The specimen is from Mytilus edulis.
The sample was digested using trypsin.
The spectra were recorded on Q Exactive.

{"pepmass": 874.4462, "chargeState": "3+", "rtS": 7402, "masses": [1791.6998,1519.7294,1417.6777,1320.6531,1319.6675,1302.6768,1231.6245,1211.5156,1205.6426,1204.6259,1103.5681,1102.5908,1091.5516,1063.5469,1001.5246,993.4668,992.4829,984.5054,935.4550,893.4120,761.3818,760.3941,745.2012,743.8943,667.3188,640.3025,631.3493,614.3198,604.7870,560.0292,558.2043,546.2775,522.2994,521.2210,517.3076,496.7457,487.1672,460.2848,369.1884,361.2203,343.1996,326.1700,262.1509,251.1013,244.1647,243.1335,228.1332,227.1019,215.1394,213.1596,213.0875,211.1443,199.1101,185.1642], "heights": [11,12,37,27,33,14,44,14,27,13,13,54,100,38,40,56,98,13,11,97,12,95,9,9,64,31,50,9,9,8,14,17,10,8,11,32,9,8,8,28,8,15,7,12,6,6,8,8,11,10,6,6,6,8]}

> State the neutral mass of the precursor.
2620.317 Da, found by subtracting 1.00728 from the m/z and multiplying the difference by 3.

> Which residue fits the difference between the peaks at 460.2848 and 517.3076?
A residue mass of 57.0215, that of glycine (G), matches the observed gap of 57.0228.

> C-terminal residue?
R = arginine.

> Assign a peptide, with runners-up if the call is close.
FREAYPEVVIDAETQLENGVVSR
Confidence: 99%

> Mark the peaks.
* 1091.5516 = b9+
* 992.4829 = b8+
* 893.4120 = b7+
* 760.3941 = y7+
* 667.3188 = b5+
* 1102.5908 = y10+
* 631.3493 = y6+
* 1231.6245 = y11+
* 1001.5246 = y9+
* 1417.6777 = y13+
* 1319.6675 = b11+
* 496.7457 = b8++
* 361.2203 = y3+
* 546.2775 = b9++
* 326.1700 = internal-PEV
* 1302.6768 = y12+
* 984.5054 = y9-NH3+
* 1204.6259 = b10+
* 1519.7294 = b13+
* 517.3076 = y5+
* 215.1394 = internal-LE-CO
* 213.1596 = internal-VI
* 614.3198 = y6-NH3+
* 185.1642 = internal-VI-CO
* 460.2848 = y4+
* 227.1019 = internal-PE
* 343.1996 = internal-TQL
* 262.1509 = y2+
* 243.1335 = internal-LE

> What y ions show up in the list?
y2, y3, y4, y5, y6, y7, y9, y10, y11, y12 and y13.

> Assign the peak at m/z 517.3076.
You are looking at y5+ at m/z 517.3076, which corresponds to the last 5 residues (GVVSR), charge 1+.

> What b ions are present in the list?
b5, b7, b8, b9, b10, b11 and b13.

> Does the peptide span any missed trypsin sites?
Number missed: 1, directly after R2.